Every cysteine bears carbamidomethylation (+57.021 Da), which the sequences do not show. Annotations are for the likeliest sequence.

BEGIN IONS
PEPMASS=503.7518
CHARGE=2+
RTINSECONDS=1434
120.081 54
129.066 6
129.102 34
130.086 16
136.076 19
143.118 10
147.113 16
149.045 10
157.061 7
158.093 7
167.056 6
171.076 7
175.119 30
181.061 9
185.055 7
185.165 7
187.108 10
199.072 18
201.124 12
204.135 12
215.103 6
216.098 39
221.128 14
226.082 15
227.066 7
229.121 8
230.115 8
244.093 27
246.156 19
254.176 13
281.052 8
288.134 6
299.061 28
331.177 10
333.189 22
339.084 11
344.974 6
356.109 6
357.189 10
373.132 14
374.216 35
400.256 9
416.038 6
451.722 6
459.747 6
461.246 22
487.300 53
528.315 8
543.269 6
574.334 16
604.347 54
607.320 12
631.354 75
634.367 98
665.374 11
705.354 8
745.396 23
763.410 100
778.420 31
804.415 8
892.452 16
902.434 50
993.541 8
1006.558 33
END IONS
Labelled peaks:
| m/z | ion |
|---|---|
| 120.081 | imm(F) |
| 158.093 | y1-NH3 |
| 175.119 | y1 |
| 216.098 | a2 |
| 226.082 | b2-H2O |
| 227.066 | b2-NH3 |
| 244.093 | b2 |
| 246.156 | y2 |
| 356.109 | b3-NH3 |
| 357.189 | y3-NH3 |
| 373.132 | b3 |
| 374.216 | y3 |
| 487.300 | y4 |
| 634.367 | y5 |
| 745.396 | y6-H2O |
| 763.410 | y6 |
| 892.452 | y7 |
Interpretation: NQ[Deamidated]EFLQAR
Confidence: leaning, 80%
Alternatives: N[Deamidated]QEFLQAR (doubtful, 20%)
Protein match: Nestin (NES, P48681); Species: Homo sapiens; Measured neutral mass: 1005.489 Da

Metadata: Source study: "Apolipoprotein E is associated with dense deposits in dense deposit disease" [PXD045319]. The origin of the sample is Homo sapiens. Cleavage enzyme: trypsin.